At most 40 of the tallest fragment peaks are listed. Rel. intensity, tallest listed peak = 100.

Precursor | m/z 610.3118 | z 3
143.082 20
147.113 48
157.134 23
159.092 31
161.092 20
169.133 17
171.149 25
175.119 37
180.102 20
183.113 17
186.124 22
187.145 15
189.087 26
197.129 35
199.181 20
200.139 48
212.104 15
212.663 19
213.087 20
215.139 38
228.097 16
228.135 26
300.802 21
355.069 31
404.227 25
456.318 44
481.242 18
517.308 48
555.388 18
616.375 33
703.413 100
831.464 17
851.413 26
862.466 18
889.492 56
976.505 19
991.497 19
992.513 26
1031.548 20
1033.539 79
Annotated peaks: 147.113 [y1], 187.145 [a2], 197.129 [b2-H2O], 215.139 [b2], 456.318 [y4], 481.242 [b4], 555.388 [y5], 831.464 [y7]
Best match: ITEHVEAAM[Oxidation]EM[Oxidation]VPVLK
Confidence: 0.90
Also possible: nothing close
PTMs: oxidation on M9 and oxidation on M11
Monoisotopic mass: 1827.9111 Da
Mass error: +1.4 ppm
Explained intensity: 20%
Source protein: Dimethylglycine dehydrogenase, mitochondrial (Dmgdh, Q63342)
Residues: 338-353
Residues whose order the peaks leave open: I1-T2, E3-H4, V5-M9, E10-M11, P13-L15

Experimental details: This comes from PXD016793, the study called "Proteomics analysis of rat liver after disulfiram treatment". Sample source (organism): Rattus norvegicus. Conditions of this sample: strain: Sprague-Dawley; material: liver; treatment: none (standard diet alone); dose: 0 mg/kg body weight; medium: standard diet; time: 12 weeks. For digestion, trypsin was used. Instrument: Q Exactive; fragmentation: HCD.